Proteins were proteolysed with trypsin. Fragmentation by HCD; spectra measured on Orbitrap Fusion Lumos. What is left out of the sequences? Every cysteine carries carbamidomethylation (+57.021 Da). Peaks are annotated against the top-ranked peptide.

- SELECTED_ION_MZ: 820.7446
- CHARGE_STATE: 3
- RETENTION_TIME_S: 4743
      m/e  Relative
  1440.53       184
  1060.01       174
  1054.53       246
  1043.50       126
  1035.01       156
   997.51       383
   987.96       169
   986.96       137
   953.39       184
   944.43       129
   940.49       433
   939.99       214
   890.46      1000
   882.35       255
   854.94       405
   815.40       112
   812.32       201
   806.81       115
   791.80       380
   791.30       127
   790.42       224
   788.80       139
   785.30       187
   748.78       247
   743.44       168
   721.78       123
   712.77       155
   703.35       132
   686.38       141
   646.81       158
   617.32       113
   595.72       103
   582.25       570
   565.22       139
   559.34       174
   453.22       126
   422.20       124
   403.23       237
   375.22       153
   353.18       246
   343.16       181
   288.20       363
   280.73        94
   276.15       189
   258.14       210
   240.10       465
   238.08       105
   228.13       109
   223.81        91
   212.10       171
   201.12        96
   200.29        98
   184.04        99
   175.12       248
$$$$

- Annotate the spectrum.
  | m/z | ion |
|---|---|
| 276.15 | y2 +EK |
| 375.22 | y3 +V |
| 559.34 | y5 +AL |
| 686.38 | y12^2 |
| 790.42 | y14^2 +AH |
| 854.94 | y15^2 +E |
| 890.46 | y16^2 +A |
| 939.99 | y17^2 +V |
| 997.51 | y18^2 +D |
| 1054.53 | y19^2 +N |
| 703.35 | y19^3 |
| 240.10 | b2 +(-17.03)-QQ |
| 353.18 | b3 +L |
| 582.25 | b5 +ND |
| 986.96 | b18^2 |
| 1043.50 | b19^2 +L |
| 258.14 | y2-H2O |
| 422.20 | y8-NH3^2 |
| 565.22 | b5-NH3 |
| 212.10 | a2 |
| 228.13 | int. LN |
| 343.16 | int. LND |
| 940.49 | y17^2 13C |

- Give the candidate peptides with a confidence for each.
  (-17.03)-QQLNDVAEAHELLRDADALVEK (almost certain)